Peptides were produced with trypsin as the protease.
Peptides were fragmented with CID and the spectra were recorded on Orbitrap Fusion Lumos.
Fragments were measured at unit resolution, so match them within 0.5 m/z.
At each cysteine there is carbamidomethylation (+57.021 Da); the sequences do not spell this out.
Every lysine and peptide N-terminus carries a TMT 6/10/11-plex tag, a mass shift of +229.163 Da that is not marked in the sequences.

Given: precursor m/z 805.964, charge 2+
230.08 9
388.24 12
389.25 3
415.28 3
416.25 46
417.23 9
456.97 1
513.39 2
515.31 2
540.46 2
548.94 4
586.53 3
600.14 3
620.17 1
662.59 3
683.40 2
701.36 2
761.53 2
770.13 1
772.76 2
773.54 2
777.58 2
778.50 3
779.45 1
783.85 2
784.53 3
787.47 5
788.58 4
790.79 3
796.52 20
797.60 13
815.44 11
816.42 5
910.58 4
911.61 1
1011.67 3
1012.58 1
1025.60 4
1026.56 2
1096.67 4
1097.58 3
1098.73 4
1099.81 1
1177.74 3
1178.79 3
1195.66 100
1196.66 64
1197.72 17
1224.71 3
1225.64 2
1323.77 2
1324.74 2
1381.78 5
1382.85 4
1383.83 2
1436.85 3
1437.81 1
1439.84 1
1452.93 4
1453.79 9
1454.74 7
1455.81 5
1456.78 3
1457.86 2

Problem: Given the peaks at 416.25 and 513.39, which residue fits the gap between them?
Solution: Measured gap 97.14 versus residue mass 97.05: a match to proline (P).

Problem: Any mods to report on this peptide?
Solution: No, none.

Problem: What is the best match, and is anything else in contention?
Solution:
1. WPSTNPLAQVLR (confidence 99%)

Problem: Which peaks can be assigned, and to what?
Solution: 388.24 = a1, 416.25 = b1, 417.23 = b1 M+1, 513.39 = b2, 515.31 = y4, 586.53 = y5, 683.40 = b4-18, 701.36 = b4, 778.50 = y7-18, 787.47 = a5, 796.52 = y7, 797.60 = y7 M+1, 815.44 = b5, 816.42 = b5 M+1, 910.58 = y8, 911.61 = y8 M+1, 1011.67 = y9, 1012.58 = y9 M+1, 1025.60 = b7, 1026.56 = b7 M+1, 1096.67 = b8, 1097.58 = b8 M+1, 1098.73 = y10, 1099.81 = y10 M+1, 1177.74 = y11-18, 1195.66 = y11, 1196.66 = y11 M+1, 1224.71 = b9, 1225.64 = b9 M+1, 1323.77 = b10, 1324.74 = b10 M+1, 1436.85 = b11, 1437.81 = b11 M+1

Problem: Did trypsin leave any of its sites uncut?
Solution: None present.

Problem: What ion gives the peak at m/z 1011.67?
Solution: mz=1011.67; ion=y9; description=the last 9 residues (TNPLAQVLR), charge 1+

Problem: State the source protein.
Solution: Carotene isomerase (Synpcc7942_1723, Q31MG6), residues 69 to 80 (not unique: other genes encoding it, 1).